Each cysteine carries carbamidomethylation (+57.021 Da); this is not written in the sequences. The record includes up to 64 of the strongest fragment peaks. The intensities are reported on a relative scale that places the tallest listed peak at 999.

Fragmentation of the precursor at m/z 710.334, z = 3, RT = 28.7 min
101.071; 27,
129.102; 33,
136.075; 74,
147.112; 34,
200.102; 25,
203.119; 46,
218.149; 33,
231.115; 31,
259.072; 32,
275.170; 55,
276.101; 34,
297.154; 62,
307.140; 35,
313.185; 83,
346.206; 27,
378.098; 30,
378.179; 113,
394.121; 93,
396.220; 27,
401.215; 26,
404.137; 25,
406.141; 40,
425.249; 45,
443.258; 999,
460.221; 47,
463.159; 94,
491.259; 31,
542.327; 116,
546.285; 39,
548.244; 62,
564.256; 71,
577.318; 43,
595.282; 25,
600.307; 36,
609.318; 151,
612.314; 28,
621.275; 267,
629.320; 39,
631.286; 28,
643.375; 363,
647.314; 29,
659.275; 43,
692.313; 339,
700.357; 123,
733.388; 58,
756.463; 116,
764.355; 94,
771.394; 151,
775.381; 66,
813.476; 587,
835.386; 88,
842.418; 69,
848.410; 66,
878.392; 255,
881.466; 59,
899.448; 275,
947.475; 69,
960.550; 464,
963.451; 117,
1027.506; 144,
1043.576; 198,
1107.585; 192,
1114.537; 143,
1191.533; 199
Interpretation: MVVSTYQAASGAGAAAM[Oxidation]EELR - 90%
Theoretical neutral mass: 2127.9929 Da
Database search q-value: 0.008
Observed mass: 2127.980 Da
Order not fixed by the main ion series: M1-V2, V3-A12, G13-A14, A16-M17, E18-R21
What each peak is: 546.285 = y4; 764.355 = y6; 835.386 = y7; 963.451 = y9; 231.115 = b2; 629.320 = y5-CH4SO; 700.357 = y6-CH4SO; 771.394 = y7-CH4SO; 899.448 = y9-CH4SO; 1027.506 = y11-CH4SO; 1114.537 = y12-CH4SO; 203.119 = a2; 101.071 = imm. Q; 136.075 = imm. Y

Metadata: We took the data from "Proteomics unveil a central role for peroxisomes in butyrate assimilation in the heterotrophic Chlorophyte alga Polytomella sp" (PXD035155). organism=Polytomella sp. SAG 198.80. Total cell proteins stacked in 12% SDS-PAGE, in-gel trypsin digestion; nanoLC-MS/MS on Ultimate 3000 RSLCnano with C18 column (80 min gradient) and Q Exactive HF; label-free MS1 quantification. Recorded for this sample: strain: SAG 198.80; material: cells; medium: HAP medium with acetate (1 gC/L); time: exponential growth phase. Enzyme: trypsin. The measurements were made on Q Exactive HF.